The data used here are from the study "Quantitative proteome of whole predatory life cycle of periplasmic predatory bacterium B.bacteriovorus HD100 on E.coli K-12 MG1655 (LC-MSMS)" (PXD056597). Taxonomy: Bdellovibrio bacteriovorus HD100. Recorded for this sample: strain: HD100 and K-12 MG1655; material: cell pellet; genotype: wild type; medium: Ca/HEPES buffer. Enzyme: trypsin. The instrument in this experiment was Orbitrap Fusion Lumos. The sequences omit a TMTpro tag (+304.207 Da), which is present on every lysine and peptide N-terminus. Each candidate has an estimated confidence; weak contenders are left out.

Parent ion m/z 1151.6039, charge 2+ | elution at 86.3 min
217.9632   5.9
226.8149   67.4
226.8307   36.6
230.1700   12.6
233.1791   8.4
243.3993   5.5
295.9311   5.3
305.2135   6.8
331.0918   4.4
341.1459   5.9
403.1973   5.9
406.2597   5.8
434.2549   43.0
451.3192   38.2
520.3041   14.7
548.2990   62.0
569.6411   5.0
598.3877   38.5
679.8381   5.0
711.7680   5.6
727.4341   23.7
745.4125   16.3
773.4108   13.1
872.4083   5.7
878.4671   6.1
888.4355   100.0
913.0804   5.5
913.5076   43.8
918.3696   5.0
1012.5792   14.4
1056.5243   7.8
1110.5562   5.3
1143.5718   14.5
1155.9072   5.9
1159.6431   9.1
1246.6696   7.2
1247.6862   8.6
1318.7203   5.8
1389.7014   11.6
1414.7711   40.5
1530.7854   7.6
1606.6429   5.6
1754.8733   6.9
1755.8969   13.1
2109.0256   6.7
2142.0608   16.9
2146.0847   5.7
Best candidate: ENPQDPASFVWEFK
Match probability: 99%
Also possible: none
Observed mass: 2301.193 Da
Order taken from the database: P3-Q4, P6-A7
Ion assignments: y1 = 451.32; y2 = 598.39; y3 = 727.43; y4 = 913.51; y5 = 1012.58; y6 = 1159.64; y7 = 1246.67; y9 = 1414.77; b1 = 434.25; b2 = 548.30; b4 = 773.41; b5 = 888.44; b7 = 1056.52; b8 = 1143.57; b10 = 1389.70; a1 = 406.26; a2 = 520.30; a4 = 745.41; int PQD = 341.15; int PASF = 403.20; tag ion = 305.21